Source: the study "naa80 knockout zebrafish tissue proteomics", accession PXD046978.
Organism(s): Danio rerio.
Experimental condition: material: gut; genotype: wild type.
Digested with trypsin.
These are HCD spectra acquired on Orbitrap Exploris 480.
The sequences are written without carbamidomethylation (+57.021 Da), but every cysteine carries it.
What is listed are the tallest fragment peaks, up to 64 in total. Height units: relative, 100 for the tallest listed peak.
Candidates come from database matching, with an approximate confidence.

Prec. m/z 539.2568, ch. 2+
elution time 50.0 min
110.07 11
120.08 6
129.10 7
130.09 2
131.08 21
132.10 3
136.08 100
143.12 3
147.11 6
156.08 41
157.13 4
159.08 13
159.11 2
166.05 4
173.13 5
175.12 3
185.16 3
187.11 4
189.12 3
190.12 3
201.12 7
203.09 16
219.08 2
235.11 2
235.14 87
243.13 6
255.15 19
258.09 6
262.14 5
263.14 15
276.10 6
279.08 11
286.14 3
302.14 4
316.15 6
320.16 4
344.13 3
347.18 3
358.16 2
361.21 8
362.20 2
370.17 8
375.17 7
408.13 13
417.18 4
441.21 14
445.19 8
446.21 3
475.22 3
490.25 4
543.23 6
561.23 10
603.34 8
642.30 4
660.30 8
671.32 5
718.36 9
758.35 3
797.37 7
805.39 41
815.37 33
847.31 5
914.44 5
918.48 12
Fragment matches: 156.08: y1 | 255.15: y2 | 370.17: y3 | 441.21: y4 | 671.32: y6 | 758.35: y7 | 815.37: y8 | 914.44: y9 | 263.14: b2 | 320.16: b3 | 797.37: y8-H2O | 235.14: a2 | 219.08: internal-SM | 258.09: internal-GSM-H2O | 276.10: internal-GSM | 286.14: internal-VAD | 417.18: internal-MVAD | 110.07: H immonium | 136.08: Y immonium
Rank 1: YVGSMVADVH
Confidence: very high, 99%
Modifications: none; Mass error: +2.8 ppm; Matched intensity: 55%; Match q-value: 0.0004; Termini: one end was not made by the enzyme; Order taken from the database: M5-V6